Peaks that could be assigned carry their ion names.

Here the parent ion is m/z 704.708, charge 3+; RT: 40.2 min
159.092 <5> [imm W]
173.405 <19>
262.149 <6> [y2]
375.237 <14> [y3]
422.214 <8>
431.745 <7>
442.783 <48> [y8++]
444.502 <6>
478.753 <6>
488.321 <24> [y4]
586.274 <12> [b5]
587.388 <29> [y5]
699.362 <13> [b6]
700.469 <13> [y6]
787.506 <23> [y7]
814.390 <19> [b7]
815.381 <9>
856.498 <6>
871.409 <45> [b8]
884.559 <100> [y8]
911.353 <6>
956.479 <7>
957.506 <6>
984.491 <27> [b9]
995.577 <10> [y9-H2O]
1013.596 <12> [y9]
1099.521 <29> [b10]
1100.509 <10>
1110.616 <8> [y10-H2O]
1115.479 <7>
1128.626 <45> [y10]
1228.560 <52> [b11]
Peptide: GREGWLDGIDEPSLVILSR
ID confidence: 0.99
Mods: none
Elemental formula: C93H150N26O30
Theoretical neutral mass: 2111.1011 Da
Share of listed intensity explained: 85%
Cleavages seen: 13 of 18
Protein match: SEC-C motif protein (FEAC_18260, A0A0D8FU32)
Residues: 144-162
Species: Ferrimicrobium acidiphilum
Observed mass: 2111.102 Da
Stretches of unproven order: G1-W5, S18-R19

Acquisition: Sample species: Ferrimicrobium acidiphilum DSM 19497. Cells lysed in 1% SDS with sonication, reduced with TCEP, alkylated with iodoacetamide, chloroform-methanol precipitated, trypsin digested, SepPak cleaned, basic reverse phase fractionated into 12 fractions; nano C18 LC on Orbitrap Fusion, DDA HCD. The sample: strain: DSM 19497; material: cells. Proteins were digested with trypsin. Acquisition details: instrument Orbitrap Fusion, fragmentation HCD.